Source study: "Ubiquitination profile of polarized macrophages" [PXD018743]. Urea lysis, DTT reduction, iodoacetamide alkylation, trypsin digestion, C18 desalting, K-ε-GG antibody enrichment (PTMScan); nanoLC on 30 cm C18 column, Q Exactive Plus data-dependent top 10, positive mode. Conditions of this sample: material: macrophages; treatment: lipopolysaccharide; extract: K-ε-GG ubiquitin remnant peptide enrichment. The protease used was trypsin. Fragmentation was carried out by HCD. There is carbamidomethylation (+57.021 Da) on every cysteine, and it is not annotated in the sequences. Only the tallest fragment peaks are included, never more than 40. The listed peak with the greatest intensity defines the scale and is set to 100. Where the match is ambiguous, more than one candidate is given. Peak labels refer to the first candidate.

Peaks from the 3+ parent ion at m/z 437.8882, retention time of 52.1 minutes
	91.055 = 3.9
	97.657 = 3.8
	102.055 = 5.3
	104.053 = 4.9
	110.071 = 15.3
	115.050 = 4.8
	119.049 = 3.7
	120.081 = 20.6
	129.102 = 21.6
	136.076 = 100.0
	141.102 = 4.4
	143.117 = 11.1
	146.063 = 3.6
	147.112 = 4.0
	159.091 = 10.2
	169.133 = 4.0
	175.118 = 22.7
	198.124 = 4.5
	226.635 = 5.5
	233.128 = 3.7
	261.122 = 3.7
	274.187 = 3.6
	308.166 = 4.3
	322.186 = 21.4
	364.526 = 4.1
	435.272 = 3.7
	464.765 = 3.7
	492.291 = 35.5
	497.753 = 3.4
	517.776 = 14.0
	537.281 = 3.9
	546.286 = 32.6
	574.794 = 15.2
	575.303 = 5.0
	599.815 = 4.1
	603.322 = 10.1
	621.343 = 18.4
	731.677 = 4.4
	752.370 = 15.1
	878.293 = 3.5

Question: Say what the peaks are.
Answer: Imm-E (102.055), Imm-M (104.053), Imm-F (120.081), Imm-Y (136.076), y1 (175.118), a2 (233.128), b2 (261.122), y2 (322.186), y3 (435.272), y4 (492.291), y7^2 (497.753), y9^2 (574.794), y5-18 (603.322), y6 (752.370)

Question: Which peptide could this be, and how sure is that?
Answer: YPGK(+114.04)MEGLFR
Assignment confidence: very high
Other candidates: none in contention

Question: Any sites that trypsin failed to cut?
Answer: The peptide contains none.